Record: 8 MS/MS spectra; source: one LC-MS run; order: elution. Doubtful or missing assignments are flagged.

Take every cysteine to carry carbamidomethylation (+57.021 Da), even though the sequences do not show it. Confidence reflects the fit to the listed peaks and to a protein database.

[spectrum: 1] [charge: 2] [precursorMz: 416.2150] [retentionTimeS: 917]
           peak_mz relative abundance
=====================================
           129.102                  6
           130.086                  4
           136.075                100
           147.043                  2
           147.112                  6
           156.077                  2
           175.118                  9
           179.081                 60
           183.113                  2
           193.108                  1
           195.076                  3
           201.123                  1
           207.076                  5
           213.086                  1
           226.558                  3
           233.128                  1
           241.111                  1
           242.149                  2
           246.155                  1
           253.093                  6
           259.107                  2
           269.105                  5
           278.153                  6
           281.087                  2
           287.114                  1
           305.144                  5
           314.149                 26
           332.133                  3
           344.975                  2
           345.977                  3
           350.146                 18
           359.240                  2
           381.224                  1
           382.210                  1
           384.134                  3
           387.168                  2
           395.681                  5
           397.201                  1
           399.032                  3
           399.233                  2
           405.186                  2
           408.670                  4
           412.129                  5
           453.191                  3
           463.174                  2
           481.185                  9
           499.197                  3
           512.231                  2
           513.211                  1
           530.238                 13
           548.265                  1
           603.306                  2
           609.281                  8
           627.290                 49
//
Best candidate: EVDELAR
P(correct): 90%
Mods: none | Calculated mass: 830.4134 Da | Protein's organism: Arabidopsis thaliana | Measured neutral mass: 830.415 Da
Fragment matches: 175.12 y1; 201.12 a2; 246.16 y2; 359.24 y3; 603.31 y5

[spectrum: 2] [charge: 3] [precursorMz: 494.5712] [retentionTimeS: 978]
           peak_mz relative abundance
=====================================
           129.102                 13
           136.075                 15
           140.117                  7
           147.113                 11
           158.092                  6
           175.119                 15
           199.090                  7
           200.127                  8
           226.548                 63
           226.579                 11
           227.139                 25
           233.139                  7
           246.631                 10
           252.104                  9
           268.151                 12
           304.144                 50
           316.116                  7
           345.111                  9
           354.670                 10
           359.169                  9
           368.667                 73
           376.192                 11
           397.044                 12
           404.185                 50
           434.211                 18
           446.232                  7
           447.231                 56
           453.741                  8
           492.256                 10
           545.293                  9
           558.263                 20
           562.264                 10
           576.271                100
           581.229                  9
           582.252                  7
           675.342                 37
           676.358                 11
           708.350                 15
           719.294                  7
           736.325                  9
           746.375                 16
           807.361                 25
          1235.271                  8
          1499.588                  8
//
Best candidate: GIELYCAPTADGSK
P(correct): 60%
Measured neutral mass: 1480.692 Da
Fragment matches: 129.10 y1-H2O; 136.08 imm(Y); 147.11 y1; 675.34 y7; 736.33 b6; 746.38 y8; 807.36 b7

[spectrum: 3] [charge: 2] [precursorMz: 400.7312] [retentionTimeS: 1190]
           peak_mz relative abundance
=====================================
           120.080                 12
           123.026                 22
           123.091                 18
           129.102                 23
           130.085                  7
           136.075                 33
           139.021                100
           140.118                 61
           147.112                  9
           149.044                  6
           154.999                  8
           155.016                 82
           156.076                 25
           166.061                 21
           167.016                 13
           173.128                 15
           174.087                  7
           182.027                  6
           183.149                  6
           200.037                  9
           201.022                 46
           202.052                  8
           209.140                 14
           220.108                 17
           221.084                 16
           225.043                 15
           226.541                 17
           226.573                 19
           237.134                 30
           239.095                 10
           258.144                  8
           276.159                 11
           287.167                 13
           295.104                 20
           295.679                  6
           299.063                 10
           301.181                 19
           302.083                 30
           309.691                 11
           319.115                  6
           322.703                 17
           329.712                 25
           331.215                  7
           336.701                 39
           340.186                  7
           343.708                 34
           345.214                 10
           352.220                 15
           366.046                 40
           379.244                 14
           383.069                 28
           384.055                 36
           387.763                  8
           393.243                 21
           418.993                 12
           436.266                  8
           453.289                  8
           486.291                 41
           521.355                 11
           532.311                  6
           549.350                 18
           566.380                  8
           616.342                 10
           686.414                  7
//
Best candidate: NSIPLEK
P(correct): 90%
Mods: none | Calculated mass: 799.4440 Da | Measured neutral mass: 799.448 Da
Fragment matches: 129.10 y1-H2O; 130.09 y1-NH3; 147.11 y1; 174.09 a2; 258.14 y2-H2O; 276.16 y2; 287.17 a3; 343.71 y6++; 486.29 y4; 686.41 y6

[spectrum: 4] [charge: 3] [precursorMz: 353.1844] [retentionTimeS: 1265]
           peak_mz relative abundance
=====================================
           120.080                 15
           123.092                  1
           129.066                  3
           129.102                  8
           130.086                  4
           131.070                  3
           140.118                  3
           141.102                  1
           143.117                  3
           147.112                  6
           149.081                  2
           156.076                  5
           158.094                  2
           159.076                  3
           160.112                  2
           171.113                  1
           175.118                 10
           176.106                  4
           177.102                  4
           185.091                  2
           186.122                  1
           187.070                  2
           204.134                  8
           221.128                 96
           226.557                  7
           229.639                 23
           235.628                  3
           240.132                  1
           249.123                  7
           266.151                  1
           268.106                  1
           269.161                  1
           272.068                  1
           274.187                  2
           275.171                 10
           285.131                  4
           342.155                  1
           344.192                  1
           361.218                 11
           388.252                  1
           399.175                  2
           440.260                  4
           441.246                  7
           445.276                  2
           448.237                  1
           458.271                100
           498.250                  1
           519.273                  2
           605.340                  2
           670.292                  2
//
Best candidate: FHGGVDGLAGK
P(correct): 90%
Mods: none | Calculated mass: 1056.5352 Da | Measured neutral mass: 1056.531 Da
Fragment matches: 120.08 imm(F); 129.10 y1-H2O; 130.09 y1-NH3; 147.11 y1; 186.12 y2-H2O; 204.13 y2; 275.17 y3; 285.13 b2; 342.16 b3; 388.25 y4; 399.18 b4; 445.28 y5; 498.25 b5; 670.29 b7

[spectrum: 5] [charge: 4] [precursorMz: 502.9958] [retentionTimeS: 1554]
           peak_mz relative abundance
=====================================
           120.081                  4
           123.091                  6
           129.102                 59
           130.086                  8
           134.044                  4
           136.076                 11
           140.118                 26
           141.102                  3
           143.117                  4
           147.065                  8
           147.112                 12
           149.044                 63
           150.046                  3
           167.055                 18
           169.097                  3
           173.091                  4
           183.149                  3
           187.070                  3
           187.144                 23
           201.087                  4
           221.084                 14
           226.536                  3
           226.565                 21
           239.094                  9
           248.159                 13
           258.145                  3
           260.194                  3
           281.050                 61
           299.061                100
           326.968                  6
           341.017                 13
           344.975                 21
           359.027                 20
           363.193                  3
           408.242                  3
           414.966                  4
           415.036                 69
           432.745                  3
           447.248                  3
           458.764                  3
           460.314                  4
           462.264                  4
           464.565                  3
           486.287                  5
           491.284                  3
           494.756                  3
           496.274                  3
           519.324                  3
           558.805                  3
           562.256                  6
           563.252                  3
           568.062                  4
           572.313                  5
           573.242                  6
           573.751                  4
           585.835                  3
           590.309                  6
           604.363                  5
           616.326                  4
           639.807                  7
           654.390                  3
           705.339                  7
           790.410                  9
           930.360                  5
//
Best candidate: SKGDNDLHYDPYIKDTK
P(correct): 90%
Mods: none | Calculated mass: 2007.9538 Da | Protein's organism: Arabidopsis thaliana | Measured neutral mass: 2007.954 Da
Fragment matches: 129.10 y1-H2O; 130.09 y1-NH3; 136.08 imm(Y); 147.11 y1; 173.09 y3-H2O++; 248.16 y2; 363.19 y3; 432.75 y7++; 491.28 y4; 573.24 b10++; 604.36 y5

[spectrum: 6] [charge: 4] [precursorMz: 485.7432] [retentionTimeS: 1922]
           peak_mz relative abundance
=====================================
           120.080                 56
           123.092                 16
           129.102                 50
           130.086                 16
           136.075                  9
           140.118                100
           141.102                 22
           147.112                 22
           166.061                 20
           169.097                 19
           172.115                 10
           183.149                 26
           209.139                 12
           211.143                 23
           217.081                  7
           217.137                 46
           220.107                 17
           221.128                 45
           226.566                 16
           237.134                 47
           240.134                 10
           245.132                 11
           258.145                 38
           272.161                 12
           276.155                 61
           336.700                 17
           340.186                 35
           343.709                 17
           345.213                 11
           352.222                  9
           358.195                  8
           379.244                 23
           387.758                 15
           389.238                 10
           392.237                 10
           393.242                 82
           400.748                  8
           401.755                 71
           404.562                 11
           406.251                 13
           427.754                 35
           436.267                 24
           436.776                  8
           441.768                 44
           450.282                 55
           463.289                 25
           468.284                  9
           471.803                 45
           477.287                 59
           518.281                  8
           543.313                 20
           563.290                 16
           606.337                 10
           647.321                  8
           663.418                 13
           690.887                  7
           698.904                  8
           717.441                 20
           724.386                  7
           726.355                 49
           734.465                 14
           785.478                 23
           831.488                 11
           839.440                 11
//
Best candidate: TFDESKETINKEIEEK
P(correct): 90%
Mods: none | Calculated mass: 1938.9422 Da | Measured neutral mass: 1938.944 Da
Fragment matches: 120.08 imm(F); 129.10 y1-H2O; 130.09 y1-NH3; 147.11 y1; 221.13 a2; 258.15 y2-H2O; 276.16 y2; 518.28 y4; 647.32 y5; 724.39 y12++

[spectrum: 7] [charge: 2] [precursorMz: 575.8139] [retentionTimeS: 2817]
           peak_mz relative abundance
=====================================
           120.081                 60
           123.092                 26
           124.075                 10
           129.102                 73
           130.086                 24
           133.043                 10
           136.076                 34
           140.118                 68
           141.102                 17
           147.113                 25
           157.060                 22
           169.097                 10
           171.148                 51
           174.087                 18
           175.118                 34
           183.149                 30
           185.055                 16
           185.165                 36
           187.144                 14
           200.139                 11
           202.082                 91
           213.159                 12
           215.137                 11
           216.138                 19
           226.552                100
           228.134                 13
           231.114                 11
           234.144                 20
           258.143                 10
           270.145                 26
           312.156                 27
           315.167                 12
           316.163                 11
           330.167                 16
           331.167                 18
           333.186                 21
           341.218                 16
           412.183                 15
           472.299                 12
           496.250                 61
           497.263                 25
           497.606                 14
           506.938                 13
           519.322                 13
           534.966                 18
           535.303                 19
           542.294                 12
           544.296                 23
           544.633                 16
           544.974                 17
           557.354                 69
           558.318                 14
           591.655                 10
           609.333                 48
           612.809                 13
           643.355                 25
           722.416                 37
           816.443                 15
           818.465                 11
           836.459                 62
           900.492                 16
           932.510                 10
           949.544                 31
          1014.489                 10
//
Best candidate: SNLNLLYSAR
P(correct): 99%
Mods: none | Calculated mass: 1149.6142 Da | Measured neutral mass: 1149.613 Da
Fragment matches: 136.08 imm(Y); 174.09 a2; 175.12 y1; 185.06 b2-NH3; 202.08 b2; 315.17 b3; 316.16 y3-NH3; 333.19 y3; 341.22 LNL internal; 412.18 b4-NH3; 496.25 y4; 542.29 b5; 609.33 y5; 722.42 y6; 836.46 y7; 932.51 y8-NH3; 949.54 y8

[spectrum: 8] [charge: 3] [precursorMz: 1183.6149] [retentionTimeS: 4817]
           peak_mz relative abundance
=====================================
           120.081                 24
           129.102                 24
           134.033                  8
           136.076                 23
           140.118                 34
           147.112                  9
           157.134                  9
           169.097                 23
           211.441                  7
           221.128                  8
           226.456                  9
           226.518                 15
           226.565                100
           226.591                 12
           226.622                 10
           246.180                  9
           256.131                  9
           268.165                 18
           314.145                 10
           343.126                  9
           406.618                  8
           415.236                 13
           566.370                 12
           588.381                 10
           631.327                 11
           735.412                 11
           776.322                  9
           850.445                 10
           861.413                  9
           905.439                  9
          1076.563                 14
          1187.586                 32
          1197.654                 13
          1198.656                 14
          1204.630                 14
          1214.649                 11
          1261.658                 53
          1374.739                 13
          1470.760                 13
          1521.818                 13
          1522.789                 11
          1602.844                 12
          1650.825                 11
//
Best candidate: ALVQM[+15.9949]GCKPSVPAVFIGQQFIGGANQVM[+15.9949]TLQVK
P(correct): 90%
Mods: oxidation on M5 and oxidation on M28 | Calculated mass: 3547.8353 Da | Protein's organism: Arabidopsis thaliana | Measured neutral mass: 3547.823 Da
Fragment matches: 120.08 imm(F); 129.10 y1-H2O; 147.11 y1; 157.13 a2; 246.18 y2; 268.17 VPA internal; 314.15 GQQ internal; 588.38 y5; 631.33 y12++; 735.41 y6; 1076.56 y9; 1187.59 b11; 1197.65 y12-CH4SO; 1198.66 y12-CH4SO 13C; 1204.63 y11; 1261.66 y12; 1374.74 y13; 1521.82 y14; 1522.79 b29-H2O++

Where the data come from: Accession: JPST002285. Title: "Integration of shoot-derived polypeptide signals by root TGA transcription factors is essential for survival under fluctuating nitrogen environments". organism=Arabidopsis thaliana. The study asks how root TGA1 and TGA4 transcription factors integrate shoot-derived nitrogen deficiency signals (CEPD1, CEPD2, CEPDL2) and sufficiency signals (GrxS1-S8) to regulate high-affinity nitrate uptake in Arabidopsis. The digest was prepared with trypsin. Recorded with HCD fragmentation (instrument: Orbitrap Exploris 480).